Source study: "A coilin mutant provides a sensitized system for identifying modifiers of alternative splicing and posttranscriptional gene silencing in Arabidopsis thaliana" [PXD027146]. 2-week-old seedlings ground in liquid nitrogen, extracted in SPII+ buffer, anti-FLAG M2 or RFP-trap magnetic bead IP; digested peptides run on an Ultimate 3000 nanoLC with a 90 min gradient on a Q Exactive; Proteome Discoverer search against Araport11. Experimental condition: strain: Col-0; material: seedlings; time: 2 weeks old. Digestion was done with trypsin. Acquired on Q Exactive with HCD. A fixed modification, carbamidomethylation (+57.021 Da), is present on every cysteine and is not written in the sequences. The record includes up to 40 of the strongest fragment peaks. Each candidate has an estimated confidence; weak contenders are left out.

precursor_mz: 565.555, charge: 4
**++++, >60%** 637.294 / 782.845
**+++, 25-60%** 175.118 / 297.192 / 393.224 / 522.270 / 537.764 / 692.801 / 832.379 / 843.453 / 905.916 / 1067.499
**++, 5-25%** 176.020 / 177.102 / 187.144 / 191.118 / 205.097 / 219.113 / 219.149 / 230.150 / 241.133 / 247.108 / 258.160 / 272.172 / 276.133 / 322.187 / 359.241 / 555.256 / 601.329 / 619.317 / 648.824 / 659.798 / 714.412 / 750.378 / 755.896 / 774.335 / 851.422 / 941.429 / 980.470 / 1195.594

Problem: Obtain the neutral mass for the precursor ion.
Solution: 2258.191 Da, calculated as (m/z − 1.00728) × 4.

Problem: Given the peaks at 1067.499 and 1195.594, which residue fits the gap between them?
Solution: Delta = 128.095; match: lysine (K) (residue mass 128.095).

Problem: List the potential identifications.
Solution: HKELLQTLTKSETLDEAFR - 99%

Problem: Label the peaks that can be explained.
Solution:
m/z 175.118: y1+
m/z 322.187: y2+
m/z 393.224: y3+
m/z 522.270: y4+
m/z 637.294: y5+
m/z 648.824: y11++
m/z 750.378: y6+
m/z 755.896: y13++
m/z 851.422: y7+
m/z 980.470: y8+
m/z 1067.499: y9+
m/z 1195.594: y10+

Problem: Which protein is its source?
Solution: S5 DRBM domain-containing protein (At1g64880, A0A178WD24), residues 172 to 190 (shared; other genes: 2).

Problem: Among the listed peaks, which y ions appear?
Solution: y1, y2, y3, y4, y5, y6, y7, y8, y9, y10, y11 and y13.

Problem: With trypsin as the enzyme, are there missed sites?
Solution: Total missed: 2 (after K2 and K10).